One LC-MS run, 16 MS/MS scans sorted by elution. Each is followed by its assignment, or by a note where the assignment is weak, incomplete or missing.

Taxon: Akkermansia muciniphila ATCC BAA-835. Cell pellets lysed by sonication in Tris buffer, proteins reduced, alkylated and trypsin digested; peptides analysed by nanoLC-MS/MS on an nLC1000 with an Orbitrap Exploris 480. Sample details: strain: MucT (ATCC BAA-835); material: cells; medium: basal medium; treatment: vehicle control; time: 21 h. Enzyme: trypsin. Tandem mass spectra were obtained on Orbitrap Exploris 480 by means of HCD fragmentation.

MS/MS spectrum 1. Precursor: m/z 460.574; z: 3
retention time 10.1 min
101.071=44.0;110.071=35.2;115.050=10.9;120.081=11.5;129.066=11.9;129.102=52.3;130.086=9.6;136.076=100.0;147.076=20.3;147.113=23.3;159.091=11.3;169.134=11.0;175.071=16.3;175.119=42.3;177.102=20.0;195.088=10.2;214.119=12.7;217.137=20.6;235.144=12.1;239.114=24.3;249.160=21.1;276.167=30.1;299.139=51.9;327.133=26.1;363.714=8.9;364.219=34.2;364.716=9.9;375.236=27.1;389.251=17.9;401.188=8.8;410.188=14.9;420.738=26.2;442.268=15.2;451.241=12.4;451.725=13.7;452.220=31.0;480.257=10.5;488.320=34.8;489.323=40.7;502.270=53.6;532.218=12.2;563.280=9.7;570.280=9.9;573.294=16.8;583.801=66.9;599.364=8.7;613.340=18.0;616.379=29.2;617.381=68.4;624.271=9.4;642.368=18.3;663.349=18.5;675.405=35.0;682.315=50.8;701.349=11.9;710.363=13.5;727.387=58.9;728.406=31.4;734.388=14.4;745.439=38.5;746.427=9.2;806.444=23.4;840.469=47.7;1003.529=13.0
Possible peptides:
#1 GGVYYINSHNKK, 99%
Labelled peaks: 136.076: immonium Y; 583.801: y(9)²⁺; 727.387: y(6); 502.270: y(8)²⁺; 129.102: y(1)-H2O; 840.469: y(7); 110.071: immonium H; 420.738: y(7)²⁺; 147.113: y(1); 613.340: y(5); 389.251: y(3); 710.363: y(6)-NH3; 1003.529: y(8); 214.119: b(3); 115.050: b(2); 130.086: y(1)-NH3

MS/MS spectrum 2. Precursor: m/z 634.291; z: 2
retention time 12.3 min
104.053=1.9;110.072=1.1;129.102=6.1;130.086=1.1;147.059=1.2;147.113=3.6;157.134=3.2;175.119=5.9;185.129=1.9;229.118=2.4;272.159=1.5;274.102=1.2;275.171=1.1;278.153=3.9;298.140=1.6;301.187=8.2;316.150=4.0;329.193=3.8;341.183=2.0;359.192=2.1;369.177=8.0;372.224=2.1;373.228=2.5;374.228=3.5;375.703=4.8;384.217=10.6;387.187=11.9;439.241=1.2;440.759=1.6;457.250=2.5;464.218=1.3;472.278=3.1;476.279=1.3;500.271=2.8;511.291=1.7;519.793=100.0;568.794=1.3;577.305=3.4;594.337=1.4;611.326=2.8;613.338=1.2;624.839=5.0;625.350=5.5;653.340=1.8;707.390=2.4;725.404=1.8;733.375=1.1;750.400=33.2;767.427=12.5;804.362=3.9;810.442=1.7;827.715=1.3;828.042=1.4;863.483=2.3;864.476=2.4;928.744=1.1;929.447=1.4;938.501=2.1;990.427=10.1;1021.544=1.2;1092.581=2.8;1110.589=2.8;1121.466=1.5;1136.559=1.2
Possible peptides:
#1 NRFSSPDADMK, 90%
Labelled peaks: 990.427: b(9); 129.102: y(1)-H2O; 804.362: b(7); 278.153: y(2); 147.113: y(1); 104.053: immonium M; 1121.466: b(10); 464.218: y(4); 130.086: y(1)-NH3
Likely co-fragmented peptide: LDSAIPGRQPGR, charge 2, m/z 633.85; its peaks: 175.119: y(1); 229.118: b(2); 316.150: b(3); 329.193: y(3); 387.187: b(4); 457.250: y(4); 500.271: b(5); 767.427: y(7); 810.442: b(8); 938.501: b(9); 1092.581: b(11)

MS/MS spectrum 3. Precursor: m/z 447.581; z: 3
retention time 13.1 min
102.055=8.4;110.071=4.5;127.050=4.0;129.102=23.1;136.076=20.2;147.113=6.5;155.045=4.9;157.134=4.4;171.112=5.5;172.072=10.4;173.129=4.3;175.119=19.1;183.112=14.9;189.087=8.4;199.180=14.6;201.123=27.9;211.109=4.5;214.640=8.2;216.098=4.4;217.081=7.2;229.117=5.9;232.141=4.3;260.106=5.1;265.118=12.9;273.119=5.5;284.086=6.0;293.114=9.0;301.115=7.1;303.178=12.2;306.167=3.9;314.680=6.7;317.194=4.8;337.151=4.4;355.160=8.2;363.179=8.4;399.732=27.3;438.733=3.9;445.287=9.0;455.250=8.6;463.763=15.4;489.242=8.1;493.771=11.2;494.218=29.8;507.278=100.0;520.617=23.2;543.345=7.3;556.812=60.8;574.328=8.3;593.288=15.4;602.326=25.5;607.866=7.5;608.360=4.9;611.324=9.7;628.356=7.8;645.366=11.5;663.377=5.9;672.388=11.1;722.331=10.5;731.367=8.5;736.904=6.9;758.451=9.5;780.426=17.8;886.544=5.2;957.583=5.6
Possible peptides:
#1 EVVSQGLPERAR, 99%
Labelled peaks: 507.278: y(9)²⁺; 556.812: y(10)²⁺; 201.123: a(2); 399.732: y(7)²⁺; 175.119: y(1); 463.763: y(8)²⁺; 611.324: y(5)-NH3; 455.250: y(8)-NH3²⁺; 102.055: a(1); 628.356: y(5); 314.680: y(5)²⁺; 229.117: b(2); 273.119: int(SQG); 211.109: b(2)-H2O; 306.167: y(5)-NH3²⁺
Likely co-fragmented peptide: GNEVMMGR, charge 2, m/z 447.20; its peaks: 172.072: b(2); 232.141: y(2); 301.115: b(3); 363.179: y(3); 494.218: y(4); 593.288: y(5); 722.331: y(6)

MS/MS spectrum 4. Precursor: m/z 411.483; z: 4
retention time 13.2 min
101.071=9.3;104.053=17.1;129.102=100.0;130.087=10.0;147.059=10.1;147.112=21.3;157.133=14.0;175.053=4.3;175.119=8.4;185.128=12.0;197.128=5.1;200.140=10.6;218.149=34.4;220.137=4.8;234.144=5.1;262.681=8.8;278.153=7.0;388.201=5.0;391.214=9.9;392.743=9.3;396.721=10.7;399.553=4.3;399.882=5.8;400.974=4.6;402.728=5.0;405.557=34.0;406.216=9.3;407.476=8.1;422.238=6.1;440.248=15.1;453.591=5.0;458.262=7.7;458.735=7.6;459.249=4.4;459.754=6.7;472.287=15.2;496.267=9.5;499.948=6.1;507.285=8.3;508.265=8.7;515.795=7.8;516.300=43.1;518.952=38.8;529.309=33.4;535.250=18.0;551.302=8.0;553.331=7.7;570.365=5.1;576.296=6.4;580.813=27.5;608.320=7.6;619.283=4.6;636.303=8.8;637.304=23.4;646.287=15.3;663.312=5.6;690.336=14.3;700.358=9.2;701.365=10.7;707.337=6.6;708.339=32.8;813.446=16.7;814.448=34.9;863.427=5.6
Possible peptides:
#1 AGRTRWMGVRPTVR, 90%
Labelled peaks: 104.053: immonium M; 472.287: y(4); 391.214: b(10)³⁺; 101.071: a(2); 392.743: y(7)²⁺; 508.265: b(9)²⁺; 175.119: y(1); 551.302: y(9)²⁺; 458.262: y(8)²⁺; 458.735: b(8)²⁺; 453.591: y(11)³⁺

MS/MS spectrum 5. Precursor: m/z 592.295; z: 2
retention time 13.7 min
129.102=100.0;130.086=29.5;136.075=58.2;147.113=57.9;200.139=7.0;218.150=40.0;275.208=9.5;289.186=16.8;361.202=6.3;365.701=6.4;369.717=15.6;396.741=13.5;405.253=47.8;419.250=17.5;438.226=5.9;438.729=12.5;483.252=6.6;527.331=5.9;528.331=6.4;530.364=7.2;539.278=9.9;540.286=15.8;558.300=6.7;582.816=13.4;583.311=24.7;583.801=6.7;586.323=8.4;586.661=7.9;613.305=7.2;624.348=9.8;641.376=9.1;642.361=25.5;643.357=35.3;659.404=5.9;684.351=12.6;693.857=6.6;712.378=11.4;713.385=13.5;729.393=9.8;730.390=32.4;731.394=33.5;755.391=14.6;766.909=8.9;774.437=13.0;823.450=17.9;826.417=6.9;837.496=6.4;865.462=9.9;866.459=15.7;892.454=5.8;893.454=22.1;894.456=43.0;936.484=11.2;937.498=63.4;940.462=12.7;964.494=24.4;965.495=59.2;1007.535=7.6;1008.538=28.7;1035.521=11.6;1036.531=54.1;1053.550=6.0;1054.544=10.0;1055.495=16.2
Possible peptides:
#1 KDNAAAGAFYR, 90%
Labelled peaks: 136.075: immonium Y; 1055.495: y(10); 755.391: y(7); 940.462: y(9); 684.351: y(6); 613.305: y(5); 826.417: y(8)
Likely co-fragmented peptide: RASIVDSYAAK, charge 2, m/z 590.82; its peaks: 147.113: y(1); 218.150: y(2); 289.186: y(3); 527.331: b(5); 642.361: b(6); 729.393: b(7); 866.459: y(8); 892.454: b(8)

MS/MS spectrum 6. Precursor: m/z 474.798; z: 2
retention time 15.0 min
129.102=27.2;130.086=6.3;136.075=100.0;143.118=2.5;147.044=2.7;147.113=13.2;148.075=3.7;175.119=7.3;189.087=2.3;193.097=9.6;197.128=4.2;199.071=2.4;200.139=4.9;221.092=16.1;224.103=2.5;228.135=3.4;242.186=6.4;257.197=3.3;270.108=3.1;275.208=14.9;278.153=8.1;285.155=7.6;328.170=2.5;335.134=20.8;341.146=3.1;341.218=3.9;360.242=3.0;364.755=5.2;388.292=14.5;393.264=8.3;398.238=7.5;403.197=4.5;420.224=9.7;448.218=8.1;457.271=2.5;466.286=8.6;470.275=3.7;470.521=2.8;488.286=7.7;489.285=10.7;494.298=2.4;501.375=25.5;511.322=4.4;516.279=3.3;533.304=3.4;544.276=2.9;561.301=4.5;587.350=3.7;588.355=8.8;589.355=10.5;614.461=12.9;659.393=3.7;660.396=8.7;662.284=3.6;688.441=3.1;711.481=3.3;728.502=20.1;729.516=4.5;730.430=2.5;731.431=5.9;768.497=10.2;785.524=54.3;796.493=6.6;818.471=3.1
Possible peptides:
#1 YGNIILKK, 99%
Labelled peaks: 136.075: immonium Y; 785.524: y(7); 129.102: y(1)-H2O; 501.375: y(4); 335.134: b(3); 728.502: y(6); 221.092: b(2); 275.208: y(2); 388.292: y(3); 147.113: y(1); 614.461: y(5); 768.497: y(7)-NH3; 420.224: a(4); 193.097: a(2); 466.286: parent-NH3²⁺; 393.264: y(7)²⁺; 448.218: b(4); 285.155: int(GNI); 398.238: int(GNII); 242.186: int(LK); 130.086: y(1)-NH3; 364.755: y(6)²⁺; 200.139: int(NI-CO); 561.301: b(5); 341.218: int(NII); 228.135: int(NI); 533.304: a(5); 711.481: y(6)-NH3; 257.197: y(2)-H2O; 544.276: b(5)-NH3

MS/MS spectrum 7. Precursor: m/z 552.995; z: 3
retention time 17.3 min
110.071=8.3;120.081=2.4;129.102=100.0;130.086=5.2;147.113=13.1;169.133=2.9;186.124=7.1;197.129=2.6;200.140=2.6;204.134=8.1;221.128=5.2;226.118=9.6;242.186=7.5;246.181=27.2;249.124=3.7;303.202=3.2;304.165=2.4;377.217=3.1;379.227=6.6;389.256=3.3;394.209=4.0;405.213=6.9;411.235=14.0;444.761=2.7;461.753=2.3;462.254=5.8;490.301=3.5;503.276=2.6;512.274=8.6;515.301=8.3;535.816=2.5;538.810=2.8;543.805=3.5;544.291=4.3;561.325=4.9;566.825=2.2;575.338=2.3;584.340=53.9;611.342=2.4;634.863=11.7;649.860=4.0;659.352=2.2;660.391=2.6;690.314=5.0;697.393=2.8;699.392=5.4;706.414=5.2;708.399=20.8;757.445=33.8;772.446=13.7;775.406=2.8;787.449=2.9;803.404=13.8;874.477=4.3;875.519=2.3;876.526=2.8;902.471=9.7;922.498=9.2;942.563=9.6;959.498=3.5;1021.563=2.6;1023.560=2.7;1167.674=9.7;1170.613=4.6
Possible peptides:
#1 IKFTPQGKPVVTDVK, 99%
Labelled peaks: 129.102: y(1)-H2O; 584.340: y(11)²⁺; 757.445: y(7); 246.181: y(2); 708.399: y(13)²⁺; 411.235: int(PQGK); 147.113: y(1); 634.863: y(12)²⁺; 1167.674: y(11); 226.118: int(PQ); 942.563: y(9); 512.274: int(PVVTD); 515.301: y(14)³⁺; 242.186: b(2); 186.124: b(3)-H2O²⁺; 379.227: y(7)²⁺; 462.254: y(4); 699.392: y(13)-H2O²⁺; 130.086: y(1)-NH3; 221.128: int(FT-CO); 561.325: y(5); 249.124: int(FT); 490.301: b(4); 389.256: b(3); 377.217: int(KFT); 169.133: int(PV-CO); 197.129: int(PV); 660.391: y(6); 535.816: y(10)²⁺; 120.081: immonium F; 611.342: int(PVVTDV); 575.338: y(11)-H2O²⁺

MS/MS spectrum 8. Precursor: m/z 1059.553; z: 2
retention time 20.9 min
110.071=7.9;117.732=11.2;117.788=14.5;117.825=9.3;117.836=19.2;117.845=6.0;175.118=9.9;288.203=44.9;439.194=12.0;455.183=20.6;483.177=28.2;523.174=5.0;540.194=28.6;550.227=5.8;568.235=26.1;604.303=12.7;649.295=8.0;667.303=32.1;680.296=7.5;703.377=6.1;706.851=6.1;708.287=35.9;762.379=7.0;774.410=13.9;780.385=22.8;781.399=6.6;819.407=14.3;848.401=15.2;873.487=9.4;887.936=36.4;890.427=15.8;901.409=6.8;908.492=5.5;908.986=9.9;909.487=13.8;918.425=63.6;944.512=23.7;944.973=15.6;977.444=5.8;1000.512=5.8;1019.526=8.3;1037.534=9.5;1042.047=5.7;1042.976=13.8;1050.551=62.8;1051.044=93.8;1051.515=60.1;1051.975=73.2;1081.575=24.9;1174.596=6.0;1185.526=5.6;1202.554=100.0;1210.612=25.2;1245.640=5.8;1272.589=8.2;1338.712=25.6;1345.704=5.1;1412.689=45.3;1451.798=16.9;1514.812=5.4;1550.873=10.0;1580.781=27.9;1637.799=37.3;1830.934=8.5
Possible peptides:
#1 ETAHEVIKEHAVAVSNDLR, 99%
Labelled peaks: 1051.044: parent-NH3²⁺; 1050.551: parent-H2O²⁺; 288.203: y(2); 667.303: b(6); 568.235: b(5); 1338.712: y(12); 1210.612: y(11); 1081.575: y(10); 944.512: y(9); 780.385: b(7); 1451.798: y(13); 774.410: y(7); 909.487: y(16)²⁺ iso1; 604.303: y(5); 439.194: b(4); 1550.873: y(14); 175.118: y(1); 908.986: y(16)²⁺; 1037.534: b(9); 873.487: y(8); 1830.934: b(17); 1019.526: b(9)-H2O; 649.295: b(6)-H2O; 110.071: immonium H; 762.379: b(7)-H2O; 703.377: y(6); 1174.596: b(10); 1245.640: b(11); 550.227: b(5)-H2O; 908.492: b(8); 1514.812: b(14)

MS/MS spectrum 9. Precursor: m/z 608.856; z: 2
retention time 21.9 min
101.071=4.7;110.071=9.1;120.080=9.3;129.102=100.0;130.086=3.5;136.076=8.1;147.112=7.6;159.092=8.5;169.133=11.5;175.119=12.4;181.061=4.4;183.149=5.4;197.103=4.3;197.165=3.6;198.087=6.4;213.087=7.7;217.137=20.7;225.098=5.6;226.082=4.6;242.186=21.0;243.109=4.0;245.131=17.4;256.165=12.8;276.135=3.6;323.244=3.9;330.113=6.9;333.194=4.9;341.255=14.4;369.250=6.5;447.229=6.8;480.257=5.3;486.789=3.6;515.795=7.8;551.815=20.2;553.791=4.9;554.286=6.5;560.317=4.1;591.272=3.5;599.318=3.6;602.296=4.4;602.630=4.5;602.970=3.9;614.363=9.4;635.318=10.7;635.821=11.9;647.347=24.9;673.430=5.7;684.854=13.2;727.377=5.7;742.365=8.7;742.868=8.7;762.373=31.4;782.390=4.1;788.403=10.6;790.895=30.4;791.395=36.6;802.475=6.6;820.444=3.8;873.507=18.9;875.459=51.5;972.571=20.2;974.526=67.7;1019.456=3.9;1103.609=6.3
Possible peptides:
#1 IMVAEAVDLKK, 90%
Labelled peaks: 129.102: y(1)-H2O; 217.137: a(2); 972.571: y(9); 873.507: y(8); 245.131: b(2); 147.112: y(1); 802.475: y(7); 1103.609: y(10); 673.430: y(6); 486.789: y(9)²⁺; 130.086: y(1)-NH3
Likely co-fragmented peptide: IKVLDSLANSR, charge 2, m/z 608.36; its peaks: 175.119: y(1); 242.186: b(2); 341.255: b(3); 447.229: y(4); 560.317: y(5); 647.347: y(6); 762.373: y(7); 875.459: y(8); 974.526: y(9)

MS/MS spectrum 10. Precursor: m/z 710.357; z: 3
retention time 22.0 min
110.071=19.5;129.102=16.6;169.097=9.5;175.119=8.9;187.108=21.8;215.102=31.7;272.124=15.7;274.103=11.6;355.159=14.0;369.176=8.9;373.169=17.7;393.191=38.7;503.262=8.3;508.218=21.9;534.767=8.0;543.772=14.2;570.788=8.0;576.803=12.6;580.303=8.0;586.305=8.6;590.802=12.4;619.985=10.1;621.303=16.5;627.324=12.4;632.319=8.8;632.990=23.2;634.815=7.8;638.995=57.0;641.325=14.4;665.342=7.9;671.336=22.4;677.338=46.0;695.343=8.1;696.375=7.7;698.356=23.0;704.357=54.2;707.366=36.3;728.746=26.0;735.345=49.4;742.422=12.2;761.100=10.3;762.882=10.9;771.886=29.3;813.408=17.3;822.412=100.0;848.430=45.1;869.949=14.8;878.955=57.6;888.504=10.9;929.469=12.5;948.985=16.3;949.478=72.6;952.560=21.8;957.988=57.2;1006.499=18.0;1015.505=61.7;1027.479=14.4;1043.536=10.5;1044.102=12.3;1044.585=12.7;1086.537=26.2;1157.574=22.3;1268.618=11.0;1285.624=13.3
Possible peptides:
#1 VDGTLTEKQAHTLNIDMSR, 90%
Labelled peaks: 822.412: y(14)²⁺; 949.478: y(8); 1015.505: y(18)²⁺; 878.955: y(15)²⁺; 957.988: y(17)²⁺; 638.995: y(17)³⁺; 704.357: parent-H2O³⁺; 735.345: y(6); 677.338: y(18)³⁺; 848.430: y(7); 393.191: y(3); 707.366: y(12)²⁺; 215.102: b(2); 771.886: y(13)²⁺; 1086.537: y(9); 698.356: y(12)-H2O²⁺; 1157.574: y(10); 508.218: y(4); 187.108: a(2); 110.071: immonium H; 1006.499: y(18)-H2O²⁺; 373.169: b(4); 813.408: y(14)-H2O²⁺; 621.303: y(5); 948.985: y(17)-H2O²⁺; 272.124: b(3); 869.949: y(15)-H2O²⁺; 641.325: b(12)²⁺; 543.772: y(9)²⁺; 355.159: b(4)-H2O; 1285.624: y(11); 929.469: y(16)²⁺; 590.802: b(11)²⁺; 274.103: int(DGT); 762.882: y(13)-H2O²⁺; 1043.536: b(10); 619.985: y(16)³⁺; 175.119: y(1); 632.319: b(12)-H2O²⁺; 534.767: y(9)-H2O²⁺

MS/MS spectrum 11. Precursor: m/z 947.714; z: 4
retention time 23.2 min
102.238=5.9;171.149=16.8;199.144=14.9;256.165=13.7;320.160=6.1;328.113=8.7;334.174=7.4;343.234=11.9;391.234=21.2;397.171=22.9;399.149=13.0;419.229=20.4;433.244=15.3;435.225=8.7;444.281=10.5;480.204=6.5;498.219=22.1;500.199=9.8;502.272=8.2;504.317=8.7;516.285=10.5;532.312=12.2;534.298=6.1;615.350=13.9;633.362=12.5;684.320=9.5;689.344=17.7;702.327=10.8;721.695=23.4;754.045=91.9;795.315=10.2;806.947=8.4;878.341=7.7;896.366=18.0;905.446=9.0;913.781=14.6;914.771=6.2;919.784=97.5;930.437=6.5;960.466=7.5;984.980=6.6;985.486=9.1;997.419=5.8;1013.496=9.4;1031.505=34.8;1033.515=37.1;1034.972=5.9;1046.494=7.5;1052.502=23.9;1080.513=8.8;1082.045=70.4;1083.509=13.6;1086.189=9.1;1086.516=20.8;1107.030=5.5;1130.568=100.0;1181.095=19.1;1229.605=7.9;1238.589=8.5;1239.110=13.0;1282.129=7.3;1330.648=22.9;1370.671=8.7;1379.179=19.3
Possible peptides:
#1 VVGYITPDDAPPSDTPPPPEVQRETSSSSHAETPVK, 90%
Labelled peaks: 1130.568: y(21)²⁺; 919.784: y(26)³⁺; 754.045: y(21)³⁺; 1082.045: y(20)²⁺; 1033.515: y(19)²⁺; 1031.505: b(10); 1052.502: y(30)³⁺; 721.695: y(20)³⁺; 397.171: int(PPSD); 1330.648: y(25)²⁺; 498.219: int(PPSDT); 391.234: a(4); 1086.516: y(31)³⁺ iso1; 419.229: b(4); 1379.179: y(26)²⁺; 1181.095: y(22)²⁺; 689.344: y(19)³⁺; 171.149: a(2); 433.244: int(VGYI); 199.144: b(2); 615.350: b(6)-H2O; 256.165: b(3); 399.149: int(PDDA); 633.362: b(6); 532.312: b(5); 343.234: y(3); 444.281: y(4); 1013.496: b(10)-H2O; 1086.189: y(31)³⁺; 985.486: y(18)²⁺ iso1; 1370.671: y(26)-NH3²⁺; 328.113: int(PDD); 435.225: int(GYIT); 504.317: a(5); 1238.589: y(23)²⁺; 1229.605: y(23)-H2O²⁺; 960.466: b(9); 334.174: int(GYI); 1282.129: y(24)²⁺; 984.980: y(18)²⁺; 320.160: int(VGY)

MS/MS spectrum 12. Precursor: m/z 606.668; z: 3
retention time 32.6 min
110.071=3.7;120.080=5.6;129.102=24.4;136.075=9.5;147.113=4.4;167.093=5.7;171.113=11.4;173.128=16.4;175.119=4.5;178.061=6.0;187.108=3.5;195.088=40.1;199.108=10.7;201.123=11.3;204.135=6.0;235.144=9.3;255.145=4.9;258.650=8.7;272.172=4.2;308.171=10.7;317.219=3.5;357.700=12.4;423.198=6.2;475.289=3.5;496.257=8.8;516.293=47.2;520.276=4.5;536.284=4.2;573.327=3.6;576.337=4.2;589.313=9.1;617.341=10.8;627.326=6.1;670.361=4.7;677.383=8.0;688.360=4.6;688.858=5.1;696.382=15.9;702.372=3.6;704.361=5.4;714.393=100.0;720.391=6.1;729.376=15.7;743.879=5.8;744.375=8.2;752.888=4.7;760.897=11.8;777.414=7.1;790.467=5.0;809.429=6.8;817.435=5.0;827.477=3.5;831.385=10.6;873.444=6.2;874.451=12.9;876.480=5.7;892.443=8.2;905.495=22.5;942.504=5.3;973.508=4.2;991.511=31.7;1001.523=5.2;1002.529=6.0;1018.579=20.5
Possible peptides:
#1 VYKESLGVDIPTPFPR, 99%
Labelled peaks: 714.393: y(6); 516.293: y(4); 991.511: b(9); 173.128: int(SL-CO); 696.382: y(6)-H2O; 357.700: y(6)²⁺; 171.113: int(LG); 201.123: int(SL); 617.341: y(5); 199.108: int(PT); 136.075: immonium Y; 235.144: a(2); 496.257: b(9)²⁺; 258.650: y(4)²⁺; 777.414: b(7); 720.391: b(6); 876.480: b(8); 120.080: immonium F; 942.504: y(8); 255.145: y(2)-NH3; 175.119: y(1); 520.276: b(4); 272.172: y(2); 827.477: y(7)

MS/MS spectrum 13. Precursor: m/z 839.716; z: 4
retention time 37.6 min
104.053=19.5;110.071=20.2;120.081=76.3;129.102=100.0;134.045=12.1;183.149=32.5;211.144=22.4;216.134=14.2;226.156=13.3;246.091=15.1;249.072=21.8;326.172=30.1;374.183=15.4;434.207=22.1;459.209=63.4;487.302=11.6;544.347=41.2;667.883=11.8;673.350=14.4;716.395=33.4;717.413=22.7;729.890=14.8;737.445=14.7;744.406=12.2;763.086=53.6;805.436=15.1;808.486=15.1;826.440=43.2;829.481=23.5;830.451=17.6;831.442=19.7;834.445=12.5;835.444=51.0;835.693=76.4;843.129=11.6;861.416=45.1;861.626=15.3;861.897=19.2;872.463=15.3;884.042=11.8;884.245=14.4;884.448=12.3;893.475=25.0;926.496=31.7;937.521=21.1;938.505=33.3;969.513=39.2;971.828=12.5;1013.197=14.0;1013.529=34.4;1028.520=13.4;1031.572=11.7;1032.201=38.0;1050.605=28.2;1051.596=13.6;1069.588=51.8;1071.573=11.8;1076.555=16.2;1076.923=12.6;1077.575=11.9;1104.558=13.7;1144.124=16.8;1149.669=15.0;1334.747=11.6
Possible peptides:
#1 KTGNILVEVDPKYFRPAEVEQLLGDPTKAK, 60%
#2 something else, 40%
Labelled peaks: 129.102: y(1)-H2O; 835.693: parent-NH3⁴⁺ iso1; 120.081: immonium F; 763.086: y(20)³⁺; 1069.588: b(10); 835.444: parent-NH3⁴⁺; 544.347: y(5); 716.395: y(7); 829.481: y(8); 937.521: b(9)-NH3; 1144.124: y(20)²⁺; 872.463: b(15)-NH3²⁺; 805.436: b(21)³⁺; 1051.596: b(10)-H2O; 834.445: y(22)³⁺; 1031.572: y(18)²⁺; 843.129: b(22)³⁺
Likely co-fragmented peptide: MNVGQVLEAHLGIAAR, charge 2, m/z 839.96; its peaks: 246.091: b(2); 487.302: y(5); 737.445: y(7); 808.486: y(8); 1050.605: y(10); 1149.669: y(11)

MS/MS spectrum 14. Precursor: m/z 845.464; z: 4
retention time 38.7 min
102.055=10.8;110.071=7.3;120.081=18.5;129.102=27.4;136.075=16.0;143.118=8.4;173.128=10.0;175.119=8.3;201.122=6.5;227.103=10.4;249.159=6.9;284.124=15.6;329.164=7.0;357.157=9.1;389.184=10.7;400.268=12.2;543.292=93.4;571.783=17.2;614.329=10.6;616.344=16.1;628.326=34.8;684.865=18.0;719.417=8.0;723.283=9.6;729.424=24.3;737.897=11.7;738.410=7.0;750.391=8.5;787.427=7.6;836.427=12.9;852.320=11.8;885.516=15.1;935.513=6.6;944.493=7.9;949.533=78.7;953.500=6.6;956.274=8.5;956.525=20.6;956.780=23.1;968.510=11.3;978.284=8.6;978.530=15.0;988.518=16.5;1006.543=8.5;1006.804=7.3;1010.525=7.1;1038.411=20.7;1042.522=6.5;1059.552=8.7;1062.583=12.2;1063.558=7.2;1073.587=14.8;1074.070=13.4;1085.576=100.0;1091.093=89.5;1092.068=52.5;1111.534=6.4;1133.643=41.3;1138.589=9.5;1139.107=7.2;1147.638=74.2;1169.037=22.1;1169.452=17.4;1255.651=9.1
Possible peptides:
#1 IYGLATLRQLRDQLAGQPEGIPCGVITDKPR, 90%
Labelled peaks: 1085.576: y(10); 543.292: y(10)²⁺; 1091.093: b(20)²⁺; 949.533: b(17)²⁺; 1147.638: b(21)²⁺; 729.424: y(6); 988.518: y(9); 616.344: y(5); 136.075: immonium Y; 284.124: int(PEG); 885.516: y(8); 1062.583: b(19)²⁺; 400.268: y(3); 102.055: immonium E; 227.103: int(PE); 357.157: int(PCGV); 175.119: y(1); 249.159: a(2)

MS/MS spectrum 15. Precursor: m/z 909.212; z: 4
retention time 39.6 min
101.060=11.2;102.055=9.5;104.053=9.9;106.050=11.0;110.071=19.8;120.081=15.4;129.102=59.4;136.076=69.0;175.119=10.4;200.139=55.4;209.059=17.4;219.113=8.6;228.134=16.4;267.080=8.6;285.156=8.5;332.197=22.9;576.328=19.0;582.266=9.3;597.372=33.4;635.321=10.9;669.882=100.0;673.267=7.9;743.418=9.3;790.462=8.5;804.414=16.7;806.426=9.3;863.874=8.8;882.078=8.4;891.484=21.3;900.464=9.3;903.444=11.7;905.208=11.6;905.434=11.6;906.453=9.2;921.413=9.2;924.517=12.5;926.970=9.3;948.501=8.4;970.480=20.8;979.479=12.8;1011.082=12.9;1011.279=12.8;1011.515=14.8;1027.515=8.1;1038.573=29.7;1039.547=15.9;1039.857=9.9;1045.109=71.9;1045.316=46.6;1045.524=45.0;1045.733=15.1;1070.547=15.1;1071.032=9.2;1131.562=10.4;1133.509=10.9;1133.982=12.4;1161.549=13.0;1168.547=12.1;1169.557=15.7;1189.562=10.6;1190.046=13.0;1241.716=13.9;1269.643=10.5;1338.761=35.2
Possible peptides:
#1 KIYIAADKSNFNESLSNNQEESIFTTLGKICR, 90%
Labelled peaks: 136.076: immonium Y; 1038.573: y(9); 970.480: y(17)²⁺; 576.328: y(5); 804.414: y(14)-NH3²⁺; 120.081: immonium F; 1070.547: y(19)²⁺; 1190.046: b(21)-NH3²⁺; 1189.562: b(21)-H2O²⁺; 175.119: y(1); 1131.562: y(30)³⁺; 102.055: immonium E; 926.970: y(16)²⁺; 790.462: y(7); 882.078: y(23)³⁺

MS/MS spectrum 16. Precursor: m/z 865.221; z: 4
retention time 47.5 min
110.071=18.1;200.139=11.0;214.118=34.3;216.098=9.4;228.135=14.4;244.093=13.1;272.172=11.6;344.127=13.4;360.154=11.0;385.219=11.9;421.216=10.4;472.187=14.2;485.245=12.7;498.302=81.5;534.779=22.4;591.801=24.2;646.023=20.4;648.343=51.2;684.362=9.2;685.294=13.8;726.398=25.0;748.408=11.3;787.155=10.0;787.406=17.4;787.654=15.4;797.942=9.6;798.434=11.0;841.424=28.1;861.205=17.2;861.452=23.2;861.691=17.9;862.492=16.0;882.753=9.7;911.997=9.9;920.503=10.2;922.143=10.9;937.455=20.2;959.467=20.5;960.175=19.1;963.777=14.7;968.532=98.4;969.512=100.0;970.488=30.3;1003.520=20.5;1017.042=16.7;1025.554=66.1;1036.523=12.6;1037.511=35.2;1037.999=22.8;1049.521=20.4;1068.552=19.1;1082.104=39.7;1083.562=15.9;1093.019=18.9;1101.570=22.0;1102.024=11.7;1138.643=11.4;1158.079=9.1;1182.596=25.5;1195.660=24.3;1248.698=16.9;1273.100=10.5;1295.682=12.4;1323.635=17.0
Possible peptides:
#1 RLDIPMDQVNLLNPDFLSKFTSETGKILPR, 90%
Labelled peaks: 968.532: y(17)²⁺; 498.302: b(4); 1025.554: y(18)²⁺; 648.343: b(11)²⁺; 1082.104: y(19)²⁺; 214.118: int(VN); 841.424: b(7); 1182.596: b(10); 726.398: b(6); 1195.660: y(21)²⁺; 591.801: b(10)²⁺; 534.779: b(9)²⁺; 646.023: y(17)³⁺; 1068.552: b(9); 1248.698: y(11); 1017.042: y(18)-NH3²⁺; 862.492: y(15)²⁺; 228.135: int(QV); 472.187: int(PMDQ); 685.294: int(PMDQVN); 344.127: int(PMD); 244.093: int(DQ); 485.245: b(8)²⁺; 1295.682: b(11); 385.219: b(3); 272.172: y(2); 1138.643: y(20)²⁺; 360.154: int(PDF); 200.139: int(QV-CO); 421.216: b(7)²⁺; 216.098: int(DQ-CO)